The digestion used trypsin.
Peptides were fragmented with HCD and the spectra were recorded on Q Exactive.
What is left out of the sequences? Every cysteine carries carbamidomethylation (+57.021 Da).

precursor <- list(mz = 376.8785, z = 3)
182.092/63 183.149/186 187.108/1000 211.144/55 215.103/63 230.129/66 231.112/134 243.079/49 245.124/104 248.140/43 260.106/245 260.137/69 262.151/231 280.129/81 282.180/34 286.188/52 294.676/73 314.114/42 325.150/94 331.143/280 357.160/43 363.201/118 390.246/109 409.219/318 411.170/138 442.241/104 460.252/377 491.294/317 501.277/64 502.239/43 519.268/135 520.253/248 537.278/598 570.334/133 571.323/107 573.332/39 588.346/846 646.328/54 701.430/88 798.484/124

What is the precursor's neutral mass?
Computed: 1127.614 Da. Method: (m/z − 1.00728) × 3.

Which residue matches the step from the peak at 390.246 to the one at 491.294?
The residue mass of threonine (T) is 101.048, which matches the gap of 101.048.

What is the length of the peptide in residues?
10 residues in total.

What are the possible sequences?
MQAPLPTSRK (0.99)

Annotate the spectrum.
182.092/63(?) 183.149/186(?) 187.108/1000(?) 211.144/55(?) 215.103/63(?) 230.129/66(?) 231.112/134(?) 243.079/49(b2-NH3) 245.124/104(?) 248.140/43(?) 260.106/245(b2) 260.137/69(?) 262.151/231(?) 280.129/81(?) 282.180/34(internal APL) 286.188/52(y2-NH3) 294.676/73(y5^2+) 314.114/42(b3-NH3) 325.150/94(?) 331.143/280(b3) 357.160/43(?) 363.201/118(?) 390.246/109(y3) 409.219/318(?) 411.170/138(b4-NH3) 442.241/104(internal PTSR) 460.252/377(?) 491.294/317(y4) 501.277/64(?) 502.239/43(?) 519.268/135(?) 520.253/248(?) 537.278/598(?) 570.334/133(y5-H2O) 571.323/107(y5-NH3) 573.332/39(?) 588.346/846(y5) 646.328/54(?) 701.430/88(y6) 798.484/124(y7)